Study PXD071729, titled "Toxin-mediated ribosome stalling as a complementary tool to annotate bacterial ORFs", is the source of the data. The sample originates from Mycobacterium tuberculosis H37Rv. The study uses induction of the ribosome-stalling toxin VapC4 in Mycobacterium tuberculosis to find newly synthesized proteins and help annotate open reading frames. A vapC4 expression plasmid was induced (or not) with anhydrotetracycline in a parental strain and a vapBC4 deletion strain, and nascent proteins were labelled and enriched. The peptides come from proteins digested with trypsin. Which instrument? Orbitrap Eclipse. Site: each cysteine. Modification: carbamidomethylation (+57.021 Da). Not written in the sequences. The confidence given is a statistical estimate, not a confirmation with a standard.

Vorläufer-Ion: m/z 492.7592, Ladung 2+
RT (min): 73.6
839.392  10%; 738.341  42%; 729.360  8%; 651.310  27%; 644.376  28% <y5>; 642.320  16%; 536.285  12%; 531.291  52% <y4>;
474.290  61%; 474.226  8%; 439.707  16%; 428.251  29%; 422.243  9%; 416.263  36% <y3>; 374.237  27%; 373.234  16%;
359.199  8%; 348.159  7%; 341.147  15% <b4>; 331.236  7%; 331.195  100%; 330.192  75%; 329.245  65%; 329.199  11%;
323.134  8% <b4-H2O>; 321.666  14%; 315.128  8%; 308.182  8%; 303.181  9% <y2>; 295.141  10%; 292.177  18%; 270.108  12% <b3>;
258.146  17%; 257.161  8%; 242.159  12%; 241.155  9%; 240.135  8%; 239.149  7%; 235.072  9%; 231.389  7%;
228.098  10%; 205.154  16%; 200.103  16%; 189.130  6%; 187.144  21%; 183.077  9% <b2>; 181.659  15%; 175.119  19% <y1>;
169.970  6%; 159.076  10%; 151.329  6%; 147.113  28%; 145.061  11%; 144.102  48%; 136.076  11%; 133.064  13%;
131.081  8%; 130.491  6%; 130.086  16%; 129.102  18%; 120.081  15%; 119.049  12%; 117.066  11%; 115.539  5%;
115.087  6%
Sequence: (-17.03)-QASALDIQR [0.99]
Theoretical neutral mass: 983.5036 Da | Error: +0.2 ppm | Bonds covered: 7 of 8 | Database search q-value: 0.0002 | Protein match: Pup--protein ligase (pafA, P9WNU7) | Protein positions: 272-280 | Taxon: Mycobacterium tuberculosis | Neutral mass: 983.504 Da
Likely interfering peptide: SGTSDNFQK [z=2] - b2 145.061, y1 147.113, y3 422.243, y4 536.285, y5 651.310, y6 738.341, y7 839.392